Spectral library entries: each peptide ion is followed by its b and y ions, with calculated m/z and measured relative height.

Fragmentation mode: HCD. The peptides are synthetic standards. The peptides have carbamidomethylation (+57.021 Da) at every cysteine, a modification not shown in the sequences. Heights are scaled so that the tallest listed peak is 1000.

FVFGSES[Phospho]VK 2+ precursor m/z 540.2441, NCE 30
(833.344,1000)[y7]  (247.144,480)[b2]  (686.276,260)[y6]  (147.113,180)[y1]  (629.254,90)[y5]  (417.176,70)[y7^2]  (246.181,50)[y2]  (932.412,50)[y8]
(394.213,20)[b3]

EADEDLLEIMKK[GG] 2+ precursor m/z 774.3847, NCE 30
(762.418,1000)[y5]  (875.502,890)[y6]  (520.291,670)[y3]  (389.251,640)[y2]  (633.375,540)[y4]  (261.156,380)[y1]  (988.586,360)[y7]  (1103.613,280)[y8]
(560.183,210)[b5]  (673.268,200)[b6]  (786.352,140)[b7]  (915.394,140)[b8]  (316.114,130)[b3]  (1347.682,120)[y10]  (1232.656,110)[y9]  (201.087,80)[b2]
(1028.478,60)[b9]  (445.157,50)[b4]  (709.863,30)[y11^2]

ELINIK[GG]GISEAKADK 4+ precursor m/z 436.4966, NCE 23
(459.748,1000)[y9^2]  (463.256,500)[y12^3]  (387.547,470)[y10^3]  (425.242,310)[y11^3]  (500.951,230)[y13^3]  (580.817,140)[y10^2]  (748.384,140)[y7]  (374.695,130)[y7^2]
(266.658,70)[y5^2]  (431.237,70)[y8^2]  (470.261,60)[b4]  (637.359,50)[y11^2]  (147.113,30)[y1]  (243.134,30)[b2]  (532.309,30)[y5]  (583.345,30)[b5]
(694.381,30)[y12^2]  (333.177,20)[y3]  (413.245,20)[b6^2]  (661.352,20)[y6]  (538.646,10)[y14^3]

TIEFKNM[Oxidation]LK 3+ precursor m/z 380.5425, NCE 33
(147.113,1000)[y1]  (521.275,700)[y4]  (215.139,690)[b2]  (649.370,480)[y5]  (260.197,430)[y2]  (398.723,280)[y6^2]  (407.232,210)[y3]  (796.439,210)[y6]
(325.189,190)[y5^2]  (925.481,70)[y7]  (463.244,60)[y7^2]  (519.786,60)[y8^2]

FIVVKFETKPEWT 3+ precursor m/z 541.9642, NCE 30
(682.366,1000)[y11^2]  (583.298,970)[y9^2]  (261.160,600)[b2]  (1037.494,480)[y8]  (532.240,360)[y4]  (632.832,320)[y10^2]  (890.425,250)[y7]  (738.909,240)[y12^2]
(120.066,220)[y1]  (1165.589,190)[y9]  (306.145,180)[y2]  (761.383,170)[y6]  (360.228,100)[b3]  (660.335,100)[y5]  (459.297,20)[b4]  (587.392,20)[b5]
(1264.657,20)[y10]  (435.187,10)[y3]  (863.503,10)[b7]

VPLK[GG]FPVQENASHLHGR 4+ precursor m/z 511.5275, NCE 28
(574.781,1000)[y10^2]  (510.752,550)[y9^2]  (648.678,510)[y16^3]  (672.842,310)[y12^2]  (699.419,270)[b5]  (398.739,260)[b6^2]  (746.376,250)[y13^2]  (369.199,240)[y3]
(624.316,220)[y11^2]  (446.231,200)[y8^2]  (448.897,190)[y12^3]  (616.327,160)[y15^3]  (197.128,140)[b2]  (383.523,110)[y10^3]  (482.283,110)[y4]  (578.633,110)[y14^3]
(448.274,100)[b7^2]  (619.342,80)[y5]  (232.140,70)[y2]  (706.374,70)[y6]  (796.472,70)[b6]  (552.350,60)[b4]  (891.454,60)[y8]  (310.175,50)[y5^2]
(350.213,50)[b5^2]  (353.691,50)[y6^2]  (867.445,50)[y14^2]  (175.119,40)[y1]

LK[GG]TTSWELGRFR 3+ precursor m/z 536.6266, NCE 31
(626.825,1000)[y10^2]  (747.894,290)[y11^2]  (576.301,120)[y9^2]  (537.285,90)[b8^2]  (525.778,40)[y8^2]  (324.701,30)[y5^2]  (356.229,30)[b2]  (175.119,10)[y1]
(457.277,10)[b3]  (482.262,10)[y7^2]

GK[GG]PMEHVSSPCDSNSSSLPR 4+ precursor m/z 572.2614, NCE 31
(559.320,1000)[y5]  (472.288,900)[y4]  (646.352,820)[y6]  (300.167,680)[b2]  (272.172,460)[y2]  (760.395,430)[y7]  (534.251,410)[b9^2]  (720.306,320)[b12^2]
(385.256,210)[y3]  (662.792,210)[b11^2]  (657.302,180)[b5]  (1067.494,160)[b9]  (847.427,150)[y8]  (945.409,140)[y17^2]  (763.822,130)[b13^2]  (175.119,120)[y1]
(582.777,120)[b10^2]  (820.843,110)[b14^2]  (962.454,110)[y9]  (794.361,90)[b6]  (397.684,70)[b6^2]  (893.430,60)[b7]  (447.219,50)[b7^2]  (980.462,50)[b8]
(481.731,40)[y9^2]

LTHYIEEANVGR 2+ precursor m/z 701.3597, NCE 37
(1050.521,1000)[y9]  (887.458,990)[y8]  (774.374,570)[y7]  (352.198,390)[b3]  (516.289,300)[y5]  (645.331,280)[y6]  (594.294,150)[y10^2]  (175.119,120)[y1]
(515.261,110)[b4]  (1187.580,90)[y10]  (232.140,70)[y2]  (445.252,70)[y4]  (331.209,50)[y3]  (215.139,30)[b2]  (585.793,20)[b10^2]  (1288.628,10)[y11]

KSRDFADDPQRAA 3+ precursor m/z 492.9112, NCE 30
(542.305,1000)[y5]  (271.656,560)[y5^2]  (468.215,480)[b8^2]  (674.816,270)[y12^2]  (410.701,190)[b7^2]  (657.331,160)[y6]  (445.252,130)[y4]  (772.358,120)[y7]
(935.422,110)[b8]  (353.188,90)[b6^2]  (820.395,70)[b7]  (317.193,60)[y3]  (329.169,40)[y6^2]  (705.368,40)[b6]  (161.092,20)[y2]  (244.135,20)[b4^2]
(317.669,20)[b5^2]  (634.331,20)[b5]  (694.339,20)[b12^2]  (843.396,20)[y8]  (990.464,20)[y9]

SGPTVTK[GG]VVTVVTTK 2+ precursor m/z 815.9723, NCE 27
(1189.715,1000)[y10]  (743.946,550)[y13^2]  (349.208,310)[y3]  (846.529,310)[y8]  (1088.667,310)[y9]  (747.461,240)[y7]  (648.393,230)[y6]  (1288.783,220)[y11]
(448.277,210)[y4]  (785.415,140)[b7]  (248.160,130)[y2]  (884.484,130)[b8]  (343.161,120)[b4]  (772.456,120)[y14^2]  (442.230,110)[b5]  (547.345,110)[y5]
(983.552,100)[b9]  (147.113,90)[y1]  (1282.737,90)[b12]  (1183.668,80)[b11]  (543.277,60)[b6]  (644.895,60)[y11^2]  (1084.600,60)[b10]  (1389.831,60)[y12]
(242.114,40)[b3]  (595.361,40)[y10^2]

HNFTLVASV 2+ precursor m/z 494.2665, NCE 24
(783.415,1000)[b7]  (712.378,940)[b6]  (205.118,860)[y2]  (613.309,500)[b5]  (118.086,350)[y1]  (392.211,330)[b7^2]  (356.692,280)[b6^2]  (870.447,230)[b8]
(276.155,200)[y3]  (435.727,160)[b8^2]  (252.109,60)[b2]  (500.225,60)[b4]  (399.178,20)[b3]

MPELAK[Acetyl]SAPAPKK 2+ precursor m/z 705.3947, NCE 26
(639.874,1000)[y12^2]  (939.562,450)[y9]  (698.420,330)[y7]  (540.350,310)[y5]  (372.261,290)[y3]  (358.143,270)[b3]  (868.525,270)[y8]  (1052.646,230)[y10]
(712.370,170)[b6]  (1038.529,170)[b10]  (1181.689,170)[y11]  (147.113,150)[y1]  (471.227,120)[b4]  (611.388,120)[y6]  (870.439,110)[b8]  (591.348,100)[y11^2]
(1278.742,100)[y12]  (1263.677,90)[b12]  (229.101,60)[b2]  (542.264,50)[b5]  (526.827,40)[y10^2]

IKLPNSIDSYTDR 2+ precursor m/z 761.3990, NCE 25
(1167.528,1000)[y10]  (640.810,360)[y11^2]  (355.270,340)[b3]  (242.186,320)[b2]  (1280.612,250)[y11]  (584.267,230)[y10^2]  (704.857,100)[y12^2]  (756.316,60)[y6]
(175.119,40)[y1]  (881.509,40)[b8]  (956.432,40)[y8]  (1070.475,40)[y9]  (869.400,30)[y7]  (1347.679,30)[b12]  (766.482,20)[b7]